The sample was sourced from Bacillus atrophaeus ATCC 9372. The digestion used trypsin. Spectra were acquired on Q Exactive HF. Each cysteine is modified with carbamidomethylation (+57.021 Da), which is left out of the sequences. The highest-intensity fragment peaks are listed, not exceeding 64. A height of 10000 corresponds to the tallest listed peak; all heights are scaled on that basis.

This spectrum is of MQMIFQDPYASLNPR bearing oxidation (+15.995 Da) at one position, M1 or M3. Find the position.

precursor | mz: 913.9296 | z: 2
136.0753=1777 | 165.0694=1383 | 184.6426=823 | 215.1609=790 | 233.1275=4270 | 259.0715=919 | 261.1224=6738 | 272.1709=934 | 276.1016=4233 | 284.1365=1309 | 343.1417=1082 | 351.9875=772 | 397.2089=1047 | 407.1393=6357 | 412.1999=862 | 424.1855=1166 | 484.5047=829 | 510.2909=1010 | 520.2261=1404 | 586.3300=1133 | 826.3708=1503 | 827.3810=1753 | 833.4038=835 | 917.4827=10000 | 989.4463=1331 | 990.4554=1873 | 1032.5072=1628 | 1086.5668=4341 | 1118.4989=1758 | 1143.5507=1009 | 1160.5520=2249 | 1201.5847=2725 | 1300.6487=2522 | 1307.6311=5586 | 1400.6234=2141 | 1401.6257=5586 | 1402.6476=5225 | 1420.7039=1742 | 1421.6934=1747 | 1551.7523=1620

Result: site M1, M(+15.99)QMIFQDPYASLNPR. Putting the modification on M1 matches b2 at 276.1016 and y13 at 1551.7523; putting it on M3 does not.

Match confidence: 99%
Identified fragments: 136.0753 -> imm Y | 233.1275 -> internal-PY-CO | 259.0715 -> b2-NH3 | 261.1224 -> internal-PY | 272.1709 -> y2 | 276.1016 -> b2 | 343.1417 -> b3-CH4SO | 407.1393 -> b3 | 520.2261 -> b4 | 586.3300 -> y5 | 917.4827 -> y8 | 1032.5072 -> y9 | 1143.5507 -> y10-NH3 | 1160.5520 -> y10 | 1307.6311 -> y11 | 1420.7039 -> y12 | 1551.7523 -> y13